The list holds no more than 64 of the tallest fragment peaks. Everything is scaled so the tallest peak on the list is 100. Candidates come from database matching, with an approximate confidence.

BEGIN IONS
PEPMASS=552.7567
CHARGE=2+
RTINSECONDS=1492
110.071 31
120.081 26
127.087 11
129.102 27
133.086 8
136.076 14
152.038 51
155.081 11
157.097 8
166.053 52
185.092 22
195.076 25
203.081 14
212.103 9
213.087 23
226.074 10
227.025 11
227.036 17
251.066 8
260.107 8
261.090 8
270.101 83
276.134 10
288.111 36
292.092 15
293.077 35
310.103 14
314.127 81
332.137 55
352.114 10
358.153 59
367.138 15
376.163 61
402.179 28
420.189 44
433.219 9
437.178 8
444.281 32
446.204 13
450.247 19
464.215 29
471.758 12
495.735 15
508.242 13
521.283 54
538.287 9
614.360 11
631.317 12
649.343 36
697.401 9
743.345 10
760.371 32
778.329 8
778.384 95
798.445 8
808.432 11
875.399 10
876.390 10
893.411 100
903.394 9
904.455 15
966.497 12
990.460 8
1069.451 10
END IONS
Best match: NPDEQARQF
Confidence: 0.99
Other possibilities: none
Modified residues: none; Elemental formula: C46H69N15O17; Monoisotopic mass: 1103.4996 Da; Error: -0.7 ppm; Matched intensity: 30%; Protein match: Zinc finger protein 1 homolog (ZFP1, Q6P2D0); Neutral mass: 1103.499 Da
Matched peaks:
- immonium F, 120.081
- b2-NH3, 195.076
- b2, 212.103
- y2-H2O, 276.134
- b3-NH3, 310.103
- y3-NH3, 433.219
- y3, 450.247
- y8++, 495.735
- y4, 521.283
- y5, 649.343
- y6-H2O, 760.371
- y6, 778.384
- y7-H2O, 875.399
- y7-NH3, 876.390
- y7, 893.411
- y8, 990.460

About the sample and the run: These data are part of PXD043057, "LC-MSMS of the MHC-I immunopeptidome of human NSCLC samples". The sample comes from Homo sapiens. Sample conditions: material: lung tumor tissue; clinical group: non-small cell lung carcinoma; extract: MHC class I immunoprecipitation (W6/32), eluted peptides. Prep note: protease digestion skipped. The instrument in this experiment was orbitrap.